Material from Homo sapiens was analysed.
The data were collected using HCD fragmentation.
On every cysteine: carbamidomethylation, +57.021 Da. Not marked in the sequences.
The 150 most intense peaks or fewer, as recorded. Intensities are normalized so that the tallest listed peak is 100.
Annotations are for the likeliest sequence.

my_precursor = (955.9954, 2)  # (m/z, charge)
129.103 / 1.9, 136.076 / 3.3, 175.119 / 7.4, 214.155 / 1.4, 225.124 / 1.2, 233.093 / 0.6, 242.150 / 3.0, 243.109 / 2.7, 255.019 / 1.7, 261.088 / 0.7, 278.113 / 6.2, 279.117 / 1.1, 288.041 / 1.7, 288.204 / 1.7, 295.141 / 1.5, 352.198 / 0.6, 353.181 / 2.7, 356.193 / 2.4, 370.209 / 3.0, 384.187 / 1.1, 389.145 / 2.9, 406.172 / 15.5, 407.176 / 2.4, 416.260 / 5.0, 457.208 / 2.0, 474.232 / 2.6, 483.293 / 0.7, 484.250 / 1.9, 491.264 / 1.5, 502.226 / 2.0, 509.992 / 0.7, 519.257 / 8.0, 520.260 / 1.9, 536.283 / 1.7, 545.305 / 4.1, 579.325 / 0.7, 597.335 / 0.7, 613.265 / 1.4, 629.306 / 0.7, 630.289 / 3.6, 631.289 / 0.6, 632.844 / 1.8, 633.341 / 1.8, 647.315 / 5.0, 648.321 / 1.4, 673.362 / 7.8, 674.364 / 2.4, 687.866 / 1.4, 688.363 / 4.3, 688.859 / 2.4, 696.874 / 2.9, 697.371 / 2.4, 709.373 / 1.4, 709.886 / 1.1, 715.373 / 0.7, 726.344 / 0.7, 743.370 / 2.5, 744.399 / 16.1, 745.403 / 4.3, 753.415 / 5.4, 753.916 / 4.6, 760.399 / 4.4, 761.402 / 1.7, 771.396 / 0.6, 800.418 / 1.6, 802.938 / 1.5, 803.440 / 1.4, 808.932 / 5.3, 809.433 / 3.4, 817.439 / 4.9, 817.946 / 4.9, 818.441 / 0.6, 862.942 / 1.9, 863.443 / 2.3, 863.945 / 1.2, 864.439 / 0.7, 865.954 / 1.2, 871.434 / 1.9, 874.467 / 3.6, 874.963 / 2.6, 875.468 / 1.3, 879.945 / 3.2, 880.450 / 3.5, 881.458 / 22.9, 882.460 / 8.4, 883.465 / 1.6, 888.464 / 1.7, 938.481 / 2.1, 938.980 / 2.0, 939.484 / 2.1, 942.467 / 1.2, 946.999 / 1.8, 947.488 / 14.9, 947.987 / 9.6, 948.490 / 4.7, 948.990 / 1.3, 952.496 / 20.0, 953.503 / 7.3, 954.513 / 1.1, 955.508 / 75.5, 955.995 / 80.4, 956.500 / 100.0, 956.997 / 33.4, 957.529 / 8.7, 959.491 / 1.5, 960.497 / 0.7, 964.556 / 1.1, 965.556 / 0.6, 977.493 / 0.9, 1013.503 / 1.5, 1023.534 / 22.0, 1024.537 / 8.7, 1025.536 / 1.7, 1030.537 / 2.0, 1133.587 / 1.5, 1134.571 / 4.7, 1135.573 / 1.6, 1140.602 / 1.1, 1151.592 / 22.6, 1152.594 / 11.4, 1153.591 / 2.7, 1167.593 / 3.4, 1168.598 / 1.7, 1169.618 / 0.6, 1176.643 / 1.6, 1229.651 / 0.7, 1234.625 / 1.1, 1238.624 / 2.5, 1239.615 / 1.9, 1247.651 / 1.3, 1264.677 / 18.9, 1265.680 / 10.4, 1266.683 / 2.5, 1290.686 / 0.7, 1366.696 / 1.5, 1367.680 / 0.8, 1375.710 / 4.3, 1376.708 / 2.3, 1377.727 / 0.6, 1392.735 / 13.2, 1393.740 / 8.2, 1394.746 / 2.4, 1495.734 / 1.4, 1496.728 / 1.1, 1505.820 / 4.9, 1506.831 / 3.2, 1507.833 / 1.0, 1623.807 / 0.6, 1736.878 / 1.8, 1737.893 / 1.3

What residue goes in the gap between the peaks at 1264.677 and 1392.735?
The spacing of 128.058 matches glutamine (Q), whose residue mass is 128.059.

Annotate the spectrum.
y1 +R	175.119
y2 +I	288.204
y3 +Q	416.260
y4 +E	545.305
y5 +Q	673.362
y6 +A	744.399
y7 +H	881.458
y8 +A	952.496
y9 +A	1023.534
y10 +Q	1151.592
y11 +L	1264.677
y11^2+	632.844
y12 +Q	1392.735
y12^2+	696.874
y13 +L	1505.820
y13^2+	753.415
y14^2+ +Q	817.439
y15^2+ +N	874.467
b2 +YN	278.113
b3 +Q	406.172
b4 +L	519.257
b5 +Q	647.315
b6 +L	760.399
b7 +Q	888.464
b8 +A	959.491
b9 +A	1030.537
b10 +H	1167.593
b11 +A	1238.624
b12 +Q	1366.696
b13 +E	1495.734
b14 +Q	1623.807
b15 +I	1736.878
y7-H2O	863.443
y10-H2O	1133.587
y10-NH3	1134.571
y11-NH3	1247.651
y12-NH3	1375.710
y12-H2O^2+	687.866
y12-NH3^2+	688.363
y14-NH3^2+	808.932
y15-NH3^2+	865.954
b2-NH3	261.088
b3-NH3	389.145
b4-NH3	502.226
b5-H2O	629.306
b5-NH3	630.289
b6-NH3	743.370
b7-NH3	871.434
b8-NH3	942.467
b9-NH3	1013.503
a4	491.264
prec-H2O^2+	946.999
prec-NH3^2+	947.488
prec^2+	955.995
internal-QL-CO	214.155
internal-QL	242.150
internal-NQ	243.109
internal-NQL	356.193
internal-QLQ	370.209
internal-QLQL	483.293
internal-NQLQ	484.250
imm Y	136.076
b2 M+1	279.117
b3 M+1	407.176
b4 M+1	520.260
b5-NH3 M+1	631.289
y11^2+ M+1	633.341
b5 M+1	648.321
y5 M+1	674.364
y12-NH3^2+ M+1	688.859
y12^2+ M+1	697.371
y6 M+1	745.403
y13^2+ M+1	753.916
b6 M+1	761.402
y14-NH3^2+ M+1	809.433
y14^2+ M+1	817.946
y14^2+ M+2	818.441
y7-H2O M+1	864.439
y15^2+ M+1	874.963
y15^2+ M+2	875.468
y7 M+1	882.460
y7 M+2	883.465
prec-NH3^2+ M+1	947.987
prec-NH3^2+ M+2	948.490
prec-NH3^2+ M+3	948.990
y8 M+1	953.503
y8 M+2	954.513
prec^2+ M+1	956.500
prec^2+ M+2	956.997
b8 M+1	960.497
y9 M+1	1024.537
y9 M+2	1025.536
y10-NH3 M+1	1135.573
y10 M+1	1152.594
y10 M+2	1153.591
b10 M+1	1168.598
y11 M+1	1265.680
y11 M+2	1266.683
y12-NH3 M+1	1376.708
y12 M+1	1393.740
y12 M+2	1394.746
b13 M+1	1496.728
y13 M+1	1506.831
y13 M+2	1507.833
b15 M+1	1737.893

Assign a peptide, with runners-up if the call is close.
YNQLQLQAAHAQEQIR (prob. 0.99)

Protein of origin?
Alpha-S1-casein (CSN1S1, P47710), residues 109 to 124.